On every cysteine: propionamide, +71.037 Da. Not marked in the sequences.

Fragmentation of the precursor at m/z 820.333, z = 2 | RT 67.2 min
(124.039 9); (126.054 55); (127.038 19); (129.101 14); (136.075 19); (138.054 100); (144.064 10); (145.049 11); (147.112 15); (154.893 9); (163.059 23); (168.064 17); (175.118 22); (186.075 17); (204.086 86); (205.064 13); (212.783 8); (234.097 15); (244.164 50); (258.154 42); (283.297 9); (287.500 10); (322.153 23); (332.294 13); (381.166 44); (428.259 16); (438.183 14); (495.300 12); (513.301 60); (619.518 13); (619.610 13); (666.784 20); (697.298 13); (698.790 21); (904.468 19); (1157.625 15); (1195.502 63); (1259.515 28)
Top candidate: GWHGYDNELMDM(ox)R (confidence 85%)
Explained intensity: 31%; Precursor neutral mass: 1638.651 Da
Assigned peaks: y1 (175.118), y2 (322.153), y10 (1259.515), y11++ (698.790), b3 (381.166), b4 (438.183), y2-CH4SO (258.154), y10-CH4SO (1195.502), y11-CH4SO++ (666.784), immonium Y (136.075)

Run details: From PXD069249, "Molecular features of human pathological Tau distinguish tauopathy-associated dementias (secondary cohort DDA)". The sample derives from Homo sapiens. Experimental condition: material: brain tissue, Brodmann area 39; extract: sarkosyl-insoluble fraction; clinical group: corticobasal degeneration. Digestion protease: trypsin. Instrument used: Q Exactive HF. Fragmentation used: HCD.